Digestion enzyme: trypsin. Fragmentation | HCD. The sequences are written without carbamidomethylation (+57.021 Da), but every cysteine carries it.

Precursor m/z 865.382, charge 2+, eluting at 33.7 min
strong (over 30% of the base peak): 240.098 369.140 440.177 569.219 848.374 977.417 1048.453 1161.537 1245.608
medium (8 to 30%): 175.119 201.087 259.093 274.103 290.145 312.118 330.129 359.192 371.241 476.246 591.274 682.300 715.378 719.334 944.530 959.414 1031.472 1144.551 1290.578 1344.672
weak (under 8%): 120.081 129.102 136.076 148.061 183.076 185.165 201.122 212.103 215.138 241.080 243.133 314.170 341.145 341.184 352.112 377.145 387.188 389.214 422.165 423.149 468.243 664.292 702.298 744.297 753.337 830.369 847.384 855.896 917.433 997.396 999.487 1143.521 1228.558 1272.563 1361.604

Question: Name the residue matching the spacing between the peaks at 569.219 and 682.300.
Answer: Subtraction gives 113.081, which matches the residue mass of leucine or isoleucine (L/I) (113.084).

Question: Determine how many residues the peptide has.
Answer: Residue count: 15.

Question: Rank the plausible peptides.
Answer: [Gln->pyro-Glu]-QQEAELAEEQDSVDR 99%

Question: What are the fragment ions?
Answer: y1 at 175.119, internal EA-18 at 183.076, internal EA at 201.087, a2 at 212.103, internal EL-28 at 215.138, b2 at 240.098, internal EE-18 at 241.080, internal EL at 243.133, internal EE at 259.093, y2 at 290.145, internal EAE-18 at 312.118, internal AEL at 314.170, internal EAE at 330.129, a3 at 341.145, b3-17 at 352.112, b3 at 369.140, y3 at 389.214, b4-18 at 422.165, b4-17 at 423.149, b4 at 440.177, y4 at 476.246, b5 at 569.219, y5 at 591.274, b6-18 at 664.292, b6 at 682.300, y6-17 at 702.298, y6 at 719.334, b7 at 753.337, y7-18 at 830.369, y7 at 848.374, y8-18 at 959.414, y8 at 977.417, y9 at 1048.453, y10-18 at 1143.521, y10 at 1161.537, y11-18 at 1272.563, y11 at 1290.578, y12 at 1361.604

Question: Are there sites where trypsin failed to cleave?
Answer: No missed cleavages.